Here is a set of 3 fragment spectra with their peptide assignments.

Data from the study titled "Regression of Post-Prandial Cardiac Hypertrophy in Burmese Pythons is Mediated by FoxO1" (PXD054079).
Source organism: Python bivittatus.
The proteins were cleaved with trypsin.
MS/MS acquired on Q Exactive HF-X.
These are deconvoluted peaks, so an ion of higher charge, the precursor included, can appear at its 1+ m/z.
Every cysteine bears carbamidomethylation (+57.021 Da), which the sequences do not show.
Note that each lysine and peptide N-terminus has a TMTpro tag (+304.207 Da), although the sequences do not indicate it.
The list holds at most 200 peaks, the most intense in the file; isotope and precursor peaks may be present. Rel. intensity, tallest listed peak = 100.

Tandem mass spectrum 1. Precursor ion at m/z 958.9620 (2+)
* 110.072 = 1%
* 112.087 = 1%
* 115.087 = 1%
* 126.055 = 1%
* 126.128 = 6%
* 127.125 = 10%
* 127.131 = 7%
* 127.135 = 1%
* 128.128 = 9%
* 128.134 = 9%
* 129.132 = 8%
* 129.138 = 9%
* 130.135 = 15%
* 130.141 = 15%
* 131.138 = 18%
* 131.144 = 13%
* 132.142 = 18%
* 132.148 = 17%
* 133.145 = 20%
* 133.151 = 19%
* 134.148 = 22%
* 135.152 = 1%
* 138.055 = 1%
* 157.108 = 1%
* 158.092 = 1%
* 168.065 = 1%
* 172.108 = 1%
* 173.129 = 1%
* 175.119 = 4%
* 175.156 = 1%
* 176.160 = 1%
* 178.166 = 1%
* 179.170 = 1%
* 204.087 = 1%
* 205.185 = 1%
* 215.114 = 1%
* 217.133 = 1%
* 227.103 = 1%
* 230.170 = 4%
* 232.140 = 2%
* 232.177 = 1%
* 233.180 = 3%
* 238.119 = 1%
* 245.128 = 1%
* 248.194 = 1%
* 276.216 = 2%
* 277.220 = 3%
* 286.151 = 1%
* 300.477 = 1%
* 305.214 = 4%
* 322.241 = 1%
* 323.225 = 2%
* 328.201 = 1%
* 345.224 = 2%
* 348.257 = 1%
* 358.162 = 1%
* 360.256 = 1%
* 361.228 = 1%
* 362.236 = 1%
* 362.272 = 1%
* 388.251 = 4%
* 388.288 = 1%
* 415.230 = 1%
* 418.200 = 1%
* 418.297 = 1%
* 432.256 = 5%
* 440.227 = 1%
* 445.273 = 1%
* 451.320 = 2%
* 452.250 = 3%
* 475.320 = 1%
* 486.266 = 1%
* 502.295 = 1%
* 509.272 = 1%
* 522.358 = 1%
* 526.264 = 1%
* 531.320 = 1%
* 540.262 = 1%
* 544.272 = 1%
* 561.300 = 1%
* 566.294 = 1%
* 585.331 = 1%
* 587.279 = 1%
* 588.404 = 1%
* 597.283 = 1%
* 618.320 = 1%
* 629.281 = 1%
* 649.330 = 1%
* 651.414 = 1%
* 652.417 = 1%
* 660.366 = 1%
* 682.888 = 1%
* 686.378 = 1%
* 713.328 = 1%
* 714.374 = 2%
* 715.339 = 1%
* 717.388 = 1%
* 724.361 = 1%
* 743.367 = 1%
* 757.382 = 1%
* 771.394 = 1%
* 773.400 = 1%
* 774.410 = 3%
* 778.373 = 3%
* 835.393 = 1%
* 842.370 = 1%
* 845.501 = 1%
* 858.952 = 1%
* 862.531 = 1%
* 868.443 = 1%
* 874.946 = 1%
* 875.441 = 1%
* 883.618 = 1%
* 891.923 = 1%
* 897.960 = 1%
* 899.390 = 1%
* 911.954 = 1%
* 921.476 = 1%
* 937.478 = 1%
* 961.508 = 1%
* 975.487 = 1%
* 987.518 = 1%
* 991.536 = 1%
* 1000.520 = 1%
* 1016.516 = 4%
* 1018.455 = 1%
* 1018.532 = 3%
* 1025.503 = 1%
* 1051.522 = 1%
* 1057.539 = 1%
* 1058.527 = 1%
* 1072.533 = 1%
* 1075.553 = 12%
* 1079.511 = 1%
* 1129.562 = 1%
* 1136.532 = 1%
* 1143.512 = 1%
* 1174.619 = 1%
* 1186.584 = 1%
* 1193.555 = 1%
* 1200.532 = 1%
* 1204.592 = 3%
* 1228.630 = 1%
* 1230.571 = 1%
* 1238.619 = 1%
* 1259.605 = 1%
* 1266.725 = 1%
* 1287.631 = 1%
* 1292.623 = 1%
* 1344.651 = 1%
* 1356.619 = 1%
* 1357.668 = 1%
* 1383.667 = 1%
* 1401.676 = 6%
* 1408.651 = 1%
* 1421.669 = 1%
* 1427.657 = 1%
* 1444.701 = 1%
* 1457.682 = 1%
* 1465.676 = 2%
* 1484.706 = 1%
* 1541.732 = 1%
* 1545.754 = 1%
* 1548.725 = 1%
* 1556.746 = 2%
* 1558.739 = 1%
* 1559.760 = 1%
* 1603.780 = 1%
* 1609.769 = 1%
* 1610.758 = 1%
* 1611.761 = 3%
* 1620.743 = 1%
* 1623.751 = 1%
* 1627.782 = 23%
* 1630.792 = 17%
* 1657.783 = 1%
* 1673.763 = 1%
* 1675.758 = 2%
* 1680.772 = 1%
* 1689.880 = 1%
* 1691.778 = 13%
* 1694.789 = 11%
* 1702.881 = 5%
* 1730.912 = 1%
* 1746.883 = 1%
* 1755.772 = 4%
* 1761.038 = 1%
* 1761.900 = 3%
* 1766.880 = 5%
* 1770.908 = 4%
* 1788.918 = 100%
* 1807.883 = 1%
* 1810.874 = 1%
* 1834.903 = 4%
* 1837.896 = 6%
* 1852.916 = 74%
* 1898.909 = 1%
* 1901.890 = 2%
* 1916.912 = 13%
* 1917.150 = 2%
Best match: M(+15.99)GGM(+15.99)EGPFGGVESLGR [90%]
Mods: oxidation on M1 and oxidation on M4
Mass error: +0.1 ppm
Organism: Python bivittatus
Explained peaks: 112.09 [Imm-R-17]; 126.13 [tag reporter]; 127.13 [tag reporter]; 127.13 [tag reporter]; 127.14 [tag reporter]; 128.13 [tag reporter]; 128.13 [tag reporter]; 129.13 [tag reporter]; 129.14 [tag reporter]; 130.14 [tag reporter]; 130.14 [tag reporter]; 131.14 [tag reporter]; 131.14 [tag reporter]; 132.14 [tag reporter]; 132.15 [tag reporter]; 133.15 [tag reporter]; 133.15 [tag reporter]; 134.15 [tag reporter]; 135.15 [tag reporter]; 157.11 [y1-18]; 158.09 [y1-17]; 175.12 [y1]; 215.11 [y2-17]; 232.14 [y2]; 305.21 [cleaved tag]; 328.20 [y3-17]; 345.22 [y3]; 415.23 [y4-17]; 432.26 [y4]; 445.27 [b2-64]; 452.25 [b1]; 502.30 [b3-64]; 509.27 [b2]; 544.27 [y5-17]; 561.30 [y5]; 566.29 [b3]; 649.33 [b4-64]; 660.37 [y6]; 713.33 [b4]; 717.39 [y7]; 757.38 [y8-17]; 774.41 [y8]; 778.37 [b5-64]; 835.39 [b6-64]; 842.37 [b5]; 899.39 [b6]; 921.48 [y9]; 1000.52 [y10-18]; 1018.53 [y10]; 1057.54 [y11-18]; 1058.53 [y11-17]; 1075.55 [y11]; 1079.51 [b8-64]; 1136.53 [b9-64]; 1143.51 [b8]; 1186.58 [y12-18]; 1193.56 [b10-64]; 1200.53 [b9]; 1204.59 [y12]; 1287.63 [y13-64]; 1292.62 [b11-64]; 1344.65 [y14-64]; 1356.62 [b11]; 1401.68 [y15-64]; 1408.65 [y14]; 1421.67 [b12-64]; 1465.68 [y15]; 1916.91 [precursor]

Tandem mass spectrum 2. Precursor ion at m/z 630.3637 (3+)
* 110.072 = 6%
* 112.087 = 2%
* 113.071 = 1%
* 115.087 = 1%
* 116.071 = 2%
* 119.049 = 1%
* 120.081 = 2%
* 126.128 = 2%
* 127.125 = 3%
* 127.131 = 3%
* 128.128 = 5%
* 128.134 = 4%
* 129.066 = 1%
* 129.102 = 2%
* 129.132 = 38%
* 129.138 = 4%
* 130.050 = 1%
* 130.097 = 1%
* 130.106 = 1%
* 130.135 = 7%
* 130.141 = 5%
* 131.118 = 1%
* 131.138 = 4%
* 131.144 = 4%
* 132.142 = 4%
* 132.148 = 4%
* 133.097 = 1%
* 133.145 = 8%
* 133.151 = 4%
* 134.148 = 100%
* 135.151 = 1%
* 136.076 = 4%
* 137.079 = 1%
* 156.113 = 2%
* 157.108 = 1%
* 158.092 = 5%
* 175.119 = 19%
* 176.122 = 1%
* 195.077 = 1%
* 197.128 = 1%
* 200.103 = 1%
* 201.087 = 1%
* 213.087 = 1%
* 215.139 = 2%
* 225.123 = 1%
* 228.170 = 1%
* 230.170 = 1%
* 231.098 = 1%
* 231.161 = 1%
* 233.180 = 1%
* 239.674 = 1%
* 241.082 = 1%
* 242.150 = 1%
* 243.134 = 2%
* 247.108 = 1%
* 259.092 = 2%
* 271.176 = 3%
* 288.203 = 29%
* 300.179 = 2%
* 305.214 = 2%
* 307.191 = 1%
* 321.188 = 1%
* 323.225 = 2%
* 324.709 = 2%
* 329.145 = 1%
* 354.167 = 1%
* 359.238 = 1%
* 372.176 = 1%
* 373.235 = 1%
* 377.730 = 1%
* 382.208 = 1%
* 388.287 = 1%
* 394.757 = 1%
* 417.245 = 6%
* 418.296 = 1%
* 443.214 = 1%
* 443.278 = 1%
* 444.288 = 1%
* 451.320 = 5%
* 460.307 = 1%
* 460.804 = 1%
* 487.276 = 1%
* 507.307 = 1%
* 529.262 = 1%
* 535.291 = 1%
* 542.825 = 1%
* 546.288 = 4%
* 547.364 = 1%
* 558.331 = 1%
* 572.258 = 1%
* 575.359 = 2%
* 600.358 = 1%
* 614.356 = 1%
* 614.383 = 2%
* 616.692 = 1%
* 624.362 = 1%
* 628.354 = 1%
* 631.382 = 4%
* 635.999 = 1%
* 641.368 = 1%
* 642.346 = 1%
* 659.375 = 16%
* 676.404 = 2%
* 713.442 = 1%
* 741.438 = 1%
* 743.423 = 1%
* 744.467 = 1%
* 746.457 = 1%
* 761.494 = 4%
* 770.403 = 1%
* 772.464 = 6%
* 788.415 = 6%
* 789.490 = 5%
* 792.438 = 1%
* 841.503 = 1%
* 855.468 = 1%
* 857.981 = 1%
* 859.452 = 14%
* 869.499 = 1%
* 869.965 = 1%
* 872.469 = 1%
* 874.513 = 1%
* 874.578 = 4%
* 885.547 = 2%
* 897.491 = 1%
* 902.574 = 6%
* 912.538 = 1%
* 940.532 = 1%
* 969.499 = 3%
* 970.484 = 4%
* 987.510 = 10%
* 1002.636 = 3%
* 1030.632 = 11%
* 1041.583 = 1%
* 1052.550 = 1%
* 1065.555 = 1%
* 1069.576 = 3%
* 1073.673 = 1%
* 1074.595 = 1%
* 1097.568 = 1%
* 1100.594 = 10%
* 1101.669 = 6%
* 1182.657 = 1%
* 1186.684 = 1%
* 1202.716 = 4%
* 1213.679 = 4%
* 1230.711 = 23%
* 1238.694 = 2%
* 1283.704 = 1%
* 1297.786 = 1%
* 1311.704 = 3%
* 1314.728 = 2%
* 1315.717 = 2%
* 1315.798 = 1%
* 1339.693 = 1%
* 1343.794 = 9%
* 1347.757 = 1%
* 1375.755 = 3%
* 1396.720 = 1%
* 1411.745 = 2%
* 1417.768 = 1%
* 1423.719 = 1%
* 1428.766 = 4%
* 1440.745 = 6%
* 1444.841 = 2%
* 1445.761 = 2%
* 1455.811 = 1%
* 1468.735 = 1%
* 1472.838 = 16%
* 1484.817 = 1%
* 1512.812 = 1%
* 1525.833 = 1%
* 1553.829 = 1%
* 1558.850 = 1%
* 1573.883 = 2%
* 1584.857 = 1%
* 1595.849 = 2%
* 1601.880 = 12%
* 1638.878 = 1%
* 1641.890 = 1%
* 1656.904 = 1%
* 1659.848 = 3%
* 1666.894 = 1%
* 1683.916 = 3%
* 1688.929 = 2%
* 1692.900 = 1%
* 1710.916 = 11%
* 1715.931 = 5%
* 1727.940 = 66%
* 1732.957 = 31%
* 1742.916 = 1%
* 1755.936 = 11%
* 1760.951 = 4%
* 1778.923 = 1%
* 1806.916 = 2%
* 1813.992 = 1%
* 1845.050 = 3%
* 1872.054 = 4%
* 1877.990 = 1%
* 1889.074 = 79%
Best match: RNTLLQAELEELR [99%]
Mods: only the fixed ones
Mass error: -0.5 ppm
Organism: Python bivittatus
Explained peaks: 112.09 [Imm-R-17]; 126.13 [tag reporter]; 127.13 [tag reporter]; 127.13 [tag reporter]; 128.13 [tag reporter]; 128.13 [tag reporter]; 129.13 [tag reporter]; 129.14 [tag reporter]; 130.14 [tag reporter]; 130.14 [tag reporter]; 131.14 [tag reporter]; 131.14 [tag reporter]; 132.14 [tag reporter]; 132.15 [tag reporter]; 133.15 [tag reporter]; 133.15 [tag reporter]; 134.15 [tag reporter]; 135.15 [tag reporter]; 157.11 [y1-18]; 158.09 [y1-17]; 175.12 [y1]; 176.12 [y1 13C]; 197.13 [TL-18 internal]; 200.10 [QA internal]; 201.09 [AE internal]; 215.14 [TL internal]; 225.12 [EL-18 internal]; 231.10 [EE-28 internal]; 231.16 [b1(2+)]; 241.08 [EE-18 internal]; 242.15 [LQ internal]; 243.13 [EL internal]; 259.09 [EE internal]; 271.18 [y2-17]; 288.20 [y2]; 305.21 [cleaved tag]; 321.19 [y5-18(2+)]; 329.15 [QAE internal]; 354.17 [ELE-18 internal]; 372.18 [ELE internal]; 417.25 [y3]; 443.21 [AELE internal]; 443.28 [b5-17(2+)]; 507.31 [b6-17(2+)]; 529.26 [y4-17]; 542.83 [b7-17(2+)]; 546.29 [y4]; 547.36 [a2]; 558.33 [b2-17]; 575.36 [b2]; 624.36 [precursor-18(3+)]; 642.35 [y5-17]; 659.38 [y5]; 676.40 [b3]; 761.49 [a4]; 770.40 [y6-18]; 772.46 [b4-17]; 788.42 [y6]; 789.49 [b4]; 792.44 [b11-18(2+)]; 857.98 [b12(2+)]; 859.45 [y7]; 874.58 [a5]; 885.55 [b5-17]; 902.57 [b5]; 969.50 [y8-18]; 970.48 [y8-17]; 987.51 [y8]; 1002.64 [a6]; 1030.63 [b6]; 1073.67 [a7]; 1100.59 [y9]; 1101.67 [b7]; 1202.72 [a8]; 1213.68 [y10]; 1230.71 [b8]; 1314.73 [y11]; 1315.80 [a9]; 1343.79 [b9]; 1411.75 [y12-17]; 1428.77 [y12]; 1444.84 [a10]; 1455.81 [b10-17]; 1472.84 [b10]; 1573.88 [a11]; 1584.86 [b11-17]; 1601.88 [b11]; 1889.07 [precursor]

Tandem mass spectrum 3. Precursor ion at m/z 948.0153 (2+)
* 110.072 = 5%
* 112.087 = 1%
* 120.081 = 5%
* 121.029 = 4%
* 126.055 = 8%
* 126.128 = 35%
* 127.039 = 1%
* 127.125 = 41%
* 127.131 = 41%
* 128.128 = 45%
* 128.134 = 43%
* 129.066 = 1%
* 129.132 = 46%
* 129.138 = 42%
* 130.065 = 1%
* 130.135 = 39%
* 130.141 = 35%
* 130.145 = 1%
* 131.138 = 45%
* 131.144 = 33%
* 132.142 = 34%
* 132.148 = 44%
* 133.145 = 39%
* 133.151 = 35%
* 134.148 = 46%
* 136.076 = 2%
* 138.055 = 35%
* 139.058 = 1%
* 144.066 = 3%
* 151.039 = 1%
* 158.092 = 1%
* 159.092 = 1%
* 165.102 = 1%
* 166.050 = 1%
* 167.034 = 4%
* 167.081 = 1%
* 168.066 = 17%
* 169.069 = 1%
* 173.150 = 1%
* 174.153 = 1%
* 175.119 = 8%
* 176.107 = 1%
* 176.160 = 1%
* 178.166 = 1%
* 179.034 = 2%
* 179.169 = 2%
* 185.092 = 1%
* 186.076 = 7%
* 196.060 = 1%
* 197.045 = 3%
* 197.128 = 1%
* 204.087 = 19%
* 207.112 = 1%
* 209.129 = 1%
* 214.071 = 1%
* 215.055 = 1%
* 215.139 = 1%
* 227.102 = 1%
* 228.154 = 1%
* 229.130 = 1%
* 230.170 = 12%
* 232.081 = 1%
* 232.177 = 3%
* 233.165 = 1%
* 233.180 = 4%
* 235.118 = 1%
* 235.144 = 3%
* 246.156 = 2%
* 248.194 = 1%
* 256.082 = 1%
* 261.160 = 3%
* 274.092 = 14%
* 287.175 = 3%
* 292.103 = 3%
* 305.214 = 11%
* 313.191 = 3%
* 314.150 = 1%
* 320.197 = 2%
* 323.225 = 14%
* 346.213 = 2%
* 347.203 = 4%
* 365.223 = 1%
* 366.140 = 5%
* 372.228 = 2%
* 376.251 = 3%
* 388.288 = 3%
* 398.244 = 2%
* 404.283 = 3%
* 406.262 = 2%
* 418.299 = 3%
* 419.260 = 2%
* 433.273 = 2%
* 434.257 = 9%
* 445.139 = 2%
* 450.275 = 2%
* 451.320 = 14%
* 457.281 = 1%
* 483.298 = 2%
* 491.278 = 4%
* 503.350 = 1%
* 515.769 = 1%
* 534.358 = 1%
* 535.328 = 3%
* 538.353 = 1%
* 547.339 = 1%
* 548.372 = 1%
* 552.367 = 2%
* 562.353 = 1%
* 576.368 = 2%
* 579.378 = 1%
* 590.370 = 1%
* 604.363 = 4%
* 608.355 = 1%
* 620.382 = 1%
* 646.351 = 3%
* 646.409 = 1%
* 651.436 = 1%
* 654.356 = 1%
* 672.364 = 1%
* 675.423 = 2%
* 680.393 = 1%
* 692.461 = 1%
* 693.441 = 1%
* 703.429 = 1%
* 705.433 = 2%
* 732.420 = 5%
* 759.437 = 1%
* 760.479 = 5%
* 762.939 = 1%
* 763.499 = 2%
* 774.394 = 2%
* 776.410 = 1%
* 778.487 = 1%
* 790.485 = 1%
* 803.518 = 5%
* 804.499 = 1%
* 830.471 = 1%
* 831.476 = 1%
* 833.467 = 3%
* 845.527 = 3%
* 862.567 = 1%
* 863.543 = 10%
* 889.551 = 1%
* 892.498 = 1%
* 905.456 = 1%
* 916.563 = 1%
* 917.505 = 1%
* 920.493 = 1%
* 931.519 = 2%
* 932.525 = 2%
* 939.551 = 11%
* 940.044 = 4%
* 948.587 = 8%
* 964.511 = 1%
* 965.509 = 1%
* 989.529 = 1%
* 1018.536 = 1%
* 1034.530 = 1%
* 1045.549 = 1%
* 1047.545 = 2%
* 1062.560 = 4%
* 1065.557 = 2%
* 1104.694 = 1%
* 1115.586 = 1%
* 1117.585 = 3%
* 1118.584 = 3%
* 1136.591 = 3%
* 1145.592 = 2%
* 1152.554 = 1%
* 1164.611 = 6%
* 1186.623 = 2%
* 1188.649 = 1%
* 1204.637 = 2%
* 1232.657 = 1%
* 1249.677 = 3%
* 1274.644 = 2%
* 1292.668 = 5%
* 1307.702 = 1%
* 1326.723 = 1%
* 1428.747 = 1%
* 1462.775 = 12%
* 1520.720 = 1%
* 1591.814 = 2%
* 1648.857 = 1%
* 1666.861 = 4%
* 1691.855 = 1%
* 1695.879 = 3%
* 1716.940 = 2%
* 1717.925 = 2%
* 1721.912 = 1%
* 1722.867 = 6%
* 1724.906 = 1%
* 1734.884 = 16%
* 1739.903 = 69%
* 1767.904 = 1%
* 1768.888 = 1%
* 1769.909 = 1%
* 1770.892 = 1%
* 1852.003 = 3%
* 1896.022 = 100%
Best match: EGLQTMTALGIETAR [90%]
Mods: only the fixed ones
Mass error: +0.3 ppm
Organism: Python bivittatus
Explained peaks: 112.09 [Imm-R-17]; 126.13 [tag reporter]; 127.13 [tag reporter]; 127.13 [tag reporter]; 128.13 [tag reporter]; 128.13 [tag reporter]; 129.13 [tag reporter]; 129.14 [tag reporter]; 130.14 [tag reporter]; 130.14 [tag reporter]; 130.15 [tag reporter]; 131.14 [tag reporter]; 131.14 [tag reporter]; 132.14 [tag reporter]; 132.15 [tag reporter]; 133.15 [tag reporter]; 133.15 [tag reporter]; 134.15 [tag reporter]; 158.09 [y1-17]; 175.12 [y1]; 229.13 [y2-17]; 246.16 [y2]; 305.21 [cleaved tag]; 347.20 [y3]; 406.26 [a1]; 434.26 [b1]; 491.28 [b2]; 576.37 [a3]; 604.36 [b3]; 646.35 [y6]; 732.42 [b4]; 759.44 [y7]; 830.47 [y8]; 833.47 [b5]; 931.52 [y9]; 964.51 [b6]; 1047.55 [b7-18]; 1062.56 [y10]; 1065.56 [b7]; 1118.58 [b8-18]; 1136.59 [b8]; 1145.59 [y11-18]; 1232.66 [b9-17]; 1249.68 [b9]; 1274.64 [y12-17]